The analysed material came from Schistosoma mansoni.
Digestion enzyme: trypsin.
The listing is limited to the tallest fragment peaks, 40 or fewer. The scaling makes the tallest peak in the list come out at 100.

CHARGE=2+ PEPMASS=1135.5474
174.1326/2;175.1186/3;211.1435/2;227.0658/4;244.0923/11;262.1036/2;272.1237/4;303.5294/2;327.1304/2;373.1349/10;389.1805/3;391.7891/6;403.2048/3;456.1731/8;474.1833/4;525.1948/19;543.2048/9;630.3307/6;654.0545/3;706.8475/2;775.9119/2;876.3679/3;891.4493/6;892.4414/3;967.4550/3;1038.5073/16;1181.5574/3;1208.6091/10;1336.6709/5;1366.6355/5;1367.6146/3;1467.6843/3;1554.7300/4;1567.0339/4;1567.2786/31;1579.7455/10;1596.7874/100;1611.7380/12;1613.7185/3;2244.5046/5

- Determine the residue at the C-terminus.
  Arginine, symbol R.

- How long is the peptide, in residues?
  19 residues.

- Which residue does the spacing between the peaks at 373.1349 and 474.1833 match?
  They sit 101.0484 apart, and that matches threonine (T) (residue mass 101.0477).

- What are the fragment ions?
  y1 +R	175.1186
y3 +NN	403.2048
y5 +NI	630.3307
y7 +NF	891.4493
y8 +F	1038.5073
y10 +GI	1208.6091
y11 +Q	1336.6709
y13 +PY	1596.7874
b3 +(ac)-SDQ	373.1349
b4 +T	474.1833
y13-NH3	1579.7455
b2-H2O	227.0658
b4-H2O	456.1731
b5-H2O	543.2048
int(LP)	211.1435
int(DQ)	244.0923
int(PYQ)	389.1805

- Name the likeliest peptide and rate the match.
  * (ac)-SDQTSLPYQGIFNFNINNR (confidence 99%)